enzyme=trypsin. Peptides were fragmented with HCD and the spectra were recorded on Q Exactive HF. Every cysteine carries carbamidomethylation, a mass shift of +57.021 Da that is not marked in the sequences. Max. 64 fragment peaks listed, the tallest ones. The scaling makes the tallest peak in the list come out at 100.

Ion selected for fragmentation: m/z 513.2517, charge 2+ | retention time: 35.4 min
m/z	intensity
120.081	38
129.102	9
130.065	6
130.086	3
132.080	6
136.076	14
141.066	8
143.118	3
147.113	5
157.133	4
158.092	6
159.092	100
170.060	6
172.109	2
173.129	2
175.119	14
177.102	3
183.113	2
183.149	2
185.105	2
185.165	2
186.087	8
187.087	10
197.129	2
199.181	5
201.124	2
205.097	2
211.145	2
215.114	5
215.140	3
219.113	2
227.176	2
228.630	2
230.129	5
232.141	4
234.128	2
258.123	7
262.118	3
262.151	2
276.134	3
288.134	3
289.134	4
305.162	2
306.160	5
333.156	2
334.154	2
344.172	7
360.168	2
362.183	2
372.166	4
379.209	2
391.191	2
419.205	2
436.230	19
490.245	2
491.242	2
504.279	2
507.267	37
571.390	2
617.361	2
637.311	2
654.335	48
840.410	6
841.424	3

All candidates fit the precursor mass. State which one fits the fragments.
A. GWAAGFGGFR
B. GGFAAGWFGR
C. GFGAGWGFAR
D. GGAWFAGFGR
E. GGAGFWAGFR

Option D, GGAWFAGFGR.

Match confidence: 0.99
Ions assigned: 159.092 Imm-W; 654.335 y6; 120.081 Imm-F; 507.267 y5; 436.230 y4; 175.119 y1; 186.087 b3; 344.172 a4; 258.123 internal-AW; 840.410 y7; 158.092 a3; 306.160 internal-WF-CO; 215.114 y2-NH3; 230.129 internal-AW-CO; 372.166 b4; 232.141 y2; 276.134 internal-FAG; 262.118 internal-GFG; 177.102 internal-GF-CO; 362.183 y3-NH3; 333.156 internal-AGFG; 219.113 internal-FA; 419.205 y4-NH3; 637.311 y6-NH3; 205.097 internal-GF; 490.245 y5-NH3; 334.154 internal-WF; 379.209 y3